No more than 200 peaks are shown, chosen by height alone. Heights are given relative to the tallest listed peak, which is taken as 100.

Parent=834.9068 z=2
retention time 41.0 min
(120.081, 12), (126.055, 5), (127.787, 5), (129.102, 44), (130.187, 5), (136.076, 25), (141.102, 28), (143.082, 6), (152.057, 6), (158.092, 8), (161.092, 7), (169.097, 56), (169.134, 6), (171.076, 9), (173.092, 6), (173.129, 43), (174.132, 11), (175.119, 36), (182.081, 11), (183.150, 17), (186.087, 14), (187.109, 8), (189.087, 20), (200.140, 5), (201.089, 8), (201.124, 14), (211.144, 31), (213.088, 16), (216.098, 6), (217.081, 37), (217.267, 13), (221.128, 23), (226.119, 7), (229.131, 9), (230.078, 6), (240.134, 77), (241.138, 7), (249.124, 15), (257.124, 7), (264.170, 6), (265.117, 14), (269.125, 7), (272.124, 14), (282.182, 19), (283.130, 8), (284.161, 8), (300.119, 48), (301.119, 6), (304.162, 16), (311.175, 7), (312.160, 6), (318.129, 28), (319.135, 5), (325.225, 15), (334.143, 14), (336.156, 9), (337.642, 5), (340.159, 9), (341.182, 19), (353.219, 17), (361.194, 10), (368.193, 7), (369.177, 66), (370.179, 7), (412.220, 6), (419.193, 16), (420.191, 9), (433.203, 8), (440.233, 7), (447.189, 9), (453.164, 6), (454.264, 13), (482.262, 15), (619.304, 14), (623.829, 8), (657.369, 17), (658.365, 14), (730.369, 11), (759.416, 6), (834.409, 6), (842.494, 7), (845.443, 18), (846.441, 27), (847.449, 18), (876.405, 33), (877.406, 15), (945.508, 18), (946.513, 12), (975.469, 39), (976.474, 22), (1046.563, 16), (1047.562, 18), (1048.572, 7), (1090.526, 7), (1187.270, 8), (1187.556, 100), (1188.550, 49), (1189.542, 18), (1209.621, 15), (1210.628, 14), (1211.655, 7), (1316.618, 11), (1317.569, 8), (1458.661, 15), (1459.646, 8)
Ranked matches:
1. IPAAEPDVGAESVEER - 0.99
Modifications: none
Molecular formula: C70H113N19O28
Calculated mass: 1667.8002 Da
Intensity explained: 38%
Bond coverage: 10 of 15
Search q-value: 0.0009
Termini: one end was not made by the enzyme
Order taken from the database: I1-P2, P6-D7, G9-E11, S12-V13
Fragment annotation: y1-NH3+ 158.092, y1+ 175.119, a2+ 183.150, b2+ 211.144, internal PAA 240.134, internal PAA isotope 241.138, b3-H2O+ 264.170, internal AAE 272.124, b3+ 282.182, y2+ 304.162, a4+ 325.225, b4+ 353.219, internal PAAE 369.177, internal PAAE isotope 370.179, y3+ 433.203, a5+ 454.264, b5+ 482.262, y5+ 619.304, y8+ 876.405, y8+ isotope 877.406, y9+ 975.469, y9+ isotope 976.474, y11+ 1187.556, y11+ isotope 1188.550, y14+ 1458.661

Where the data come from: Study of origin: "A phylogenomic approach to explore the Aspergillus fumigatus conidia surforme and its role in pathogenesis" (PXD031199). The sample: material: conidial surface peptides (trypsin shaving); medium: potato dextrose agar. Cleaved with trypsin. Instrument for these spectra: Q Exactive HF.